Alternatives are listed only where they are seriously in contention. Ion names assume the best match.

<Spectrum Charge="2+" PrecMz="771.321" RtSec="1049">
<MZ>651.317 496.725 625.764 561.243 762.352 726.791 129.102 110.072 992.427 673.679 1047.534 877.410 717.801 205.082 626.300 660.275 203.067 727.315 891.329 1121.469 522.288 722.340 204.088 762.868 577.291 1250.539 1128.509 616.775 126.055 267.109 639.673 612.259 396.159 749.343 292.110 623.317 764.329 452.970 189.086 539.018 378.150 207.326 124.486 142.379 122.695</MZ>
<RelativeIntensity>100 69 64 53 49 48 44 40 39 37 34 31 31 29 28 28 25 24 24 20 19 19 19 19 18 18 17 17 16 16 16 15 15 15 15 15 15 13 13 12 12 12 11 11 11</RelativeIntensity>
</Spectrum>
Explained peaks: 651.317 b5 | 496.725 b8²⁺ | 625.764 b10²⁺ | 561.243 b9²⁺ | 726.791 b12²⁺ | 110.072 imm H | 992.427 b8 | 877.410 b7 | 717.801 b12-H2O²⁺ | 205.082 y2 | 660.275 b11-H2O²⁺ | 203.067 internal SD | 891.329 y8 | 1121.469 b9 | 522.288 b4 | 1250.539 b10 | 616.775 b10-H2O²⁺ | 292.110 y3 | 623.317 a5
Candidate peptides:
1. HDRLEPEDEESDA, 99%
Chemical formula: C61H92N18O29; Monoisotopic mass: 1540.6278 Da; Bonds covered: 8 of 12; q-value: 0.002; From protein: Coagulation factor V (F5, P12259); Protein positions: 710-722; Observed mass: 1540.627 Da

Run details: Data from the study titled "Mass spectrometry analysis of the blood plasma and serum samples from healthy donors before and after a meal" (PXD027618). The sample material stems from Homo sapiens. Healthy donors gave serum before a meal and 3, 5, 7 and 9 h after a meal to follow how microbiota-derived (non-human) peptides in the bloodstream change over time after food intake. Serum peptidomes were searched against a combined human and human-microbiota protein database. Conditions of this sample: material: blood serum; clinical group: healthy; extract: endogenous peptides (below 10 kDa ultrafiltrate, C18 desalted). Keep in mind that nobody digested this sample with a protease before measuring it. What were the spectra measured on? Q Exactive HF.